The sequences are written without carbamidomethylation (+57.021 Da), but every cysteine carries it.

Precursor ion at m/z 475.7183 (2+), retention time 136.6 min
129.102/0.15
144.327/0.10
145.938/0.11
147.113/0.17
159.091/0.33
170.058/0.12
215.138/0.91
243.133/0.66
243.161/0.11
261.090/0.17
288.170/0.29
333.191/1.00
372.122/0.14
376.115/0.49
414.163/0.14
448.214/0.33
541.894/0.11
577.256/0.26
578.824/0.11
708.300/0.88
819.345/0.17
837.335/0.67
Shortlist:
  IEMEDWK [high]
Molecular formula: C42H63N9O14S; Theoretical neutral mass: 949.4215 Da; Precursor mass error: +0.6 ppm; Intensity explained: 83%; Source protein: Fibrinogen beta chain (FGB, P02675); Position in protein: 342-348; Taxon: Homo sapiens; Measured neutral mass: 949.422 Da; Peptide ends: one end was not made by the enzyme; Order not fixed by the main ion series: none
Explained peaks:
129.102/0.15 <y1-H2O>
144.327/0.10 <none>
145.938/0.11 <none>
147.113/0.17 <y1>
159.091/0.33 <imm. W>
170.058/0.12 <none>
215.138/0.91 <a2>
243.133/0.66 <b2>
243.161/0.11 <none>
261.090/0.17 <int(EM)>
288.170/0.29 <none>
333.191/1.00 <y2>
372.122/0.14 <none>
376.115/0.49 <int(MED)>
414.163/0.14 <none>
448.214/0.33 <y3>
541.894/0.11 <none>
577.256/0.26 <y4>
578.824/0.11 <none>
708.300/0.88 <y5>
819.345/0.17 <y6-H2O>
837.335/0.67 <y6>

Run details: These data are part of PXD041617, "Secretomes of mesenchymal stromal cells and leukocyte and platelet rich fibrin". The sample was sourced from Homo sapiens. Sample details: material: L-PRF conditioned medium; extract: conditioned medium, 3 kDa ultrafiltration. The digest was prepared with trypsin. Tandem mass spectra were obtained on LTQ Orbitrap Elite by means of HCD fragmentation.